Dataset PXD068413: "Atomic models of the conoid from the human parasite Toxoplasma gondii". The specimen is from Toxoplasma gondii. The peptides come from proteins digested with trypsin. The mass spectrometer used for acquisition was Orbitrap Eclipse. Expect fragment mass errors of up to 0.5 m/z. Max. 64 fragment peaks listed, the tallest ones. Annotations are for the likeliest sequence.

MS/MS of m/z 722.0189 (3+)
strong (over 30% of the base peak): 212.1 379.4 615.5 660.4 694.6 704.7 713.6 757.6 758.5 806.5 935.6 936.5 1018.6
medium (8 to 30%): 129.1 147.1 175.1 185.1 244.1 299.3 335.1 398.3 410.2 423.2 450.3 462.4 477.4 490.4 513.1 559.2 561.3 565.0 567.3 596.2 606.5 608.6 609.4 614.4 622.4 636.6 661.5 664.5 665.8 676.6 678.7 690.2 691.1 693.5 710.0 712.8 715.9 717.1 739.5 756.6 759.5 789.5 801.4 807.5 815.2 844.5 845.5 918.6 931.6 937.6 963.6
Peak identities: y(1) = 147.1, y(4) = 450.3, y(6) = 660.4, y(7) = 757.6, y(7)++ = 379.4, y(8) = 844.5, y(9) = 931.6, y(12)++ = 615.5, b(5) = 622.4, b(6) = 693.5, b(7) = 806.5, b(8) = 935.6, b(13)++ = 704.7, y(7)-H2O = 739.5, b(7)-NH3 = 789.5, b(8)-NH3 = 918.6, b(10)-H2O++ = 565.0, b(11)-H2O++ = 608.6, y(10) or y(19)++ = 1018.6, y(6) iso1 = 661.5, y(7) iso1 = 758.5, b(7) iso1 = 807.5, b(8) iso1 = 936.5
First choice: KTDNYAIEPNSSSPPIDTSK (near certain)
Modified residues: none | Molecular formula: C92H146N24O36 | Monoisotopic mass: 2163.0332 Da | Taxon: Toxoplasma gondii | Order not fixed by the main ion series: K1-Y5, P9-S11, P15-I16, D17-S19